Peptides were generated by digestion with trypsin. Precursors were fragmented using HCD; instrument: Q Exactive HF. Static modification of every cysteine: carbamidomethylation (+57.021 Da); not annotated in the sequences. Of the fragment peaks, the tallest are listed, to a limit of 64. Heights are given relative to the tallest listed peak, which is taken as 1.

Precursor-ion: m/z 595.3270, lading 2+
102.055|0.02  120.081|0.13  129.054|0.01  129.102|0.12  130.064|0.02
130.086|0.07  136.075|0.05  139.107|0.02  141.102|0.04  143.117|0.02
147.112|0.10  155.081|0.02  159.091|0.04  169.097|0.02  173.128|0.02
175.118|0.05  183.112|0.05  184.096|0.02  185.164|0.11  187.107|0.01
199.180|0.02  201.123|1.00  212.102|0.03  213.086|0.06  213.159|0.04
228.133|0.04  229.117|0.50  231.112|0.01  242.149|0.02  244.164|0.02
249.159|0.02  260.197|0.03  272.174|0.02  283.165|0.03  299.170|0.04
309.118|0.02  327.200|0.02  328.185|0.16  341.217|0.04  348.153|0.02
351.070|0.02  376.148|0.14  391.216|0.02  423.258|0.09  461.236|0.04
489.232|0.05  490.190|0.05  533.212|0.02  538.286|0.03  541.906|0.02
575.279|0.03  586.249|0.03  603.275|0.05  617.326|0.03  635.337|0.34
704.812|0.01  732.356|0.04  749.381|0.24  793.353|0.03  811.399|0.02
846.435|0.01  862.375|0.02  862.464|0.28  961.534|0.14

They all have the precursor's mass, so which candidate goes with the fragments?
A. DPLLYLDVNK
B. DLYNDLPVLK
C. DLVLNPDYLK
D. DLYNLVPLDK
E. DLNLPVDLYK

C

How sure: secure, 99%
What each peak is: 129.102 = y1-H2O, 130.086 = y1-NH3, 136.075 = immonium Y, 147.112 = y1, 185.164 = LV-CO internal, 201.123 = a2, 212.102 = NP internal, 213.086 = PD internal, 213.159 = LV internal, 228.133 = LN internal, 229.117 = b2, 260.197 = y2, 327.200 = VLN internal, 328.185 = b3, 376.148 = PDY internal, 423.258 = y3, 489.232 = PDYL internal, 490.190 = NPDY internal, 538.286 = y4, 617.326 = y5-H2O, 635.337 = y5, 732.356 = y6-NH3, 749.381 = y6, 862.464 = y7, 961.534 = y8